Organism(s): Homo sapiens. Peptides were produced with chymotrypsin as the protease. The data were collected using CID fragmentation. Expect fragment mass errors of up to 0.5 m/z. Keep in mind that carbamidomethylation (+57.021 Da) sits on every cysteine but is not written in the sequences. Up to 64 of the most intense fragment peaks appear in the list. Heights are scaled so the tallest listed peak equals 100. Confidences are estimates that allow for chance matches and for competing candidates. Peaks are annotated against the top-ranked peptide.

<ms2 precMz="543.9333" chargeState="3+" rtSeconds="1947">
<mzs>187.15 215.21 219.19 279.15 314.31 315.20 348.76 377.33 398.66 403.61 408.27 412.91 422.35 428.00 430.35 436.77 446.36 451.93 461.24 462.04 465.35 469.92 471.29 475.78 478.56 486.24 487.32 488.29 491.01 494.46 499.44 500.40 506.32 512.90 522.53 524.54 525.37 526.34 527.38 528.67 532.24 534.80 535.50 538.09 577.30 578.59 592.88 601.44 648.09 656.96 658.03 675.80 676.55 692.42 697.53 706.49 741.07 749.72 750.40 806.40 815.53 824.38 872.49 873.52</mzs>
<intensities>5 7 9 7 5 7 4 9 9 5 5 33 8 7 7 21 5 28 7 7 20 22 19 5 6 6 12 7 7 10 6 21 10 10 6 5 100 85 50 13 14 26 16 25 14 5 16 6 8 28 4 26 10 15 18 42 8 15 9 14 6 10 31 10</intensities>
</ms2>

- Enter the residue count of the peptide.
  14 amino acid residues.

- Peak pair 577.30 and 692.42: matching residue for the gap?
  The peaks are 115.12 apart, matching aspartate (D) with residue mass 115.03.

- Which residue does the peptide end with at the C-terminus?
  Residue: leucine or isoleucine (L/I).

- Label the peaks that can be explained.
  219.19 y2 +SL, 446.36 y4 +KV, 577.30 y5 +M, 692.42 y6 +D, 806.40 y7 +N, 348.76 b5++, 377.33 b6++ +G, 824.38 b7 +A, 412.91 b7++, 469.92 b8++ +N, 592.88 b10++ +DM, 656.96 b11++ +K, 706.49 b12++ +V, 749.72 b13++ +S, 500.40 b13+++, 697.53 b12-H2O++, 538.09 parent-H2O+++

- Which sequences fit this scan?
  HRLECGANDMKVSL (99%)

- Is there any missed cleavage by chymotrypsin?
  Missed cleavages: 1; C-terminal to L3.

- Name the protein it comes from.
  Uromodulin (UMOD, P07911), residues 331 to 344.

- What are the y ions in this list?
  y2, y4, y5, y6 and y7.

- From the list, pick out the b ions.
  b5, b6, b7, b8, b10, b11, b12 and b13.